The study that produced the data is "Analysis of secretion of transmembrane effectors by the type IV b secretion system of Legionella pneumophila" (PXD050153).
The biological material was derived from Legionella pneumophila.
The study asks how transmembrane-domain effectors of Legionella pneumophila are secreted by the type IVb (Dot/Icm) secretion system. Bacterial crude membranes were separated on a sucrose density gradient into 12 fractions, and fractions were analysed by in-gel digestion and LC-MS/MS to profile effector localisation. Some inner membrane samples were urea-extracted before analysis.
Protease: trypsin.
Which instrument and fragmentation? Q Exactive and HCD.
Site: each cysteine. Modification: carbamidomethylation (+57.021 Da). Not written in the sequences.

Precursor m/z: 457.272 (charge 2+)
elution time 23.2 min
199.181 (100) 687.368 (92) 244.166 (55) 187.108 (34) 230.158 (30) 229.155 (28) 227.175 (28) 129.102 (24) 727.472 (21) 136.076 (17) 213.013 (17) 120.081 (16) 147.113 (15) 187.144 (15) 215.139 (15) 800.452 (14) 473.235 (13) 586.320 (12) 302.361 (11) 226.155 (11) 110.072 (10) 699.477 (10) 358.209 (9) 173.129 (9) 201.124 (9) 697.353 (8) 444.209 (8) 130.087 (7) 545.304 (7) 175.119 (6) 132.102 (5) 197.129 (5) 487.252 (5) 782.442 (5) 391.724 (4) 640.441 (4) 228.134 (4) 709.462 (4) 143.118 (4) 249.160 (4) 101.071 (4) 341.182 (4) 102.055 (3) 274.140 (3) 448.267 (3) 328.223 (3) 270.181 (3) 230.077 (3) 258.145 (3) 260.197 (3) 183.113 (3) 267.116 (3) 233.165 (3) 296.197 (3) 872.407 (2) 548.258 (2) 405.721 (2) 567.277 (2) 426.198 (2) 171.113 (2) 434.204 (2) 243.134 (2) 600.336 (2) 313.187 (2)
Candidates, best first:
* LLTLDNPK [99%]
Mods: none
Backbone bonds with an ion: 7 of 7
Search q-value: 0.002
Source protein: Lipid-A-disaccharide synthase 1 (lpxB1, Q5ZVR9)
Species: Legionella pneumophila
Precursor neutral mass: 912.529 Da
Fragment ions: y1-H2O at 129.102, y1-NH3 at 130.087, y1 at 147.113, int LT-CO at 187.144, int LT-H2O at 197.129, a2 at 199.181, int LT at 215.139, y2-H2O at 226.155, b2 at 227.175, int DN at 230.077, y2 at 244.166, b3 at 328.223, y3-NH3 at 341.182, y3 at 358.209, y7-H2O^2+ at 391.724, int TLDN at 444.209, prec-H2O^2+ at 448.267, y4 at 473.235, y5 at 586.320, y6 at 687.368, y7-H2O at 782.442, y7 at 800.452